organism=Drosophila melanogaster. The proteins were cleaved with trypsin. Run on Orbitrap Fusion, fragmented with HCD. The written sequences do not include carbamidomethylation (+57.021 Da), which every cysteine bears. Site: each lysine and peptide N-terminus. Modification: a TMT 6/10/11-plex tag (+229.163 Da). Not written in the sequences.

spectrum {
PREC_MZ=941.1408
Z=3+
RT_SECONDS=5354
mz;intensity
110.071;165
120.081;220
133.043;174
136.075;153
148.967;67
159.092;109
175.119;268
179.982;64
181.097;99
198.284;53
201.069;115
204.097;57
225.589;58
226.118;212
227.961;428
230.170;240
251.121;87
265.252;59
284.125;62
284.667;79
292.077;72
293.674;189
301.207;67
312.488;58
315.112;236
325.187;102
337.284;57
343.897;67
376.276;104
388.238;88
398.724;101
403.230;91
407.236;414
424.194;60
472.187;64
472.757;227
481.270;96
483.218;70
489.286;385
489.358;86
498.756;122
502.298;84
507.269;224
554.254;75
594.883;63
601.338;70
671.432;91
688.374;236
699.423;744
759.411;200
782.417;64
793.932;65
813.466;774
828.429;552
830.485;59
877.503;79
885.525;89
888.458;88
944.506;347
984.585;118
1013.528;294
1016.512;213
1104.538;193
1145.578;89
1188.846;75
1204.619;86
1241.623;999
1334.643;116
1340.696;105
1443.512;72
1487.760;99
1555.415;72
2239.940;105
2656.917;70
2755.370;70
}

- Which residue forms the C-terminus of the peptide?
  Arginine (R)

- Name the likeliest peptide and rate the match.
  {"ASTPINMCVMFVPQQEAWVVER": 0.99}

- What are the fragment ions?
  - 175.119: y1
- 403.230: y3
- 502.298: y4
- 688.374: y5
- 759.411: y6
- 888.458: y7
- 1016.512: y8
- 1241.623: y10
- 1340.696: y11
- 1487.760: y12
- 301.207: b1
- 388.238: b2
- 489.286: b3
- 699.423: b5
- 813.466: b6
- 944.506: b7
- 1104.538: b8
- 1334.643: b10
- 671.432: a5
- 226.118: int. PQ
- 292.077: int. MC
- 325.187: int. PIN
- 483.218: int. PQQE
- 554.254: int. PQQEA
- 120.081: imm(F)
- 133.043: imm(C(cam))
- 159.092: imm(W)
- 230.170: cleaved tag

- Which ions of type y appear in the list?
  y1, y3, y4, y5, y6, y7, y8, y10, y11 and y12.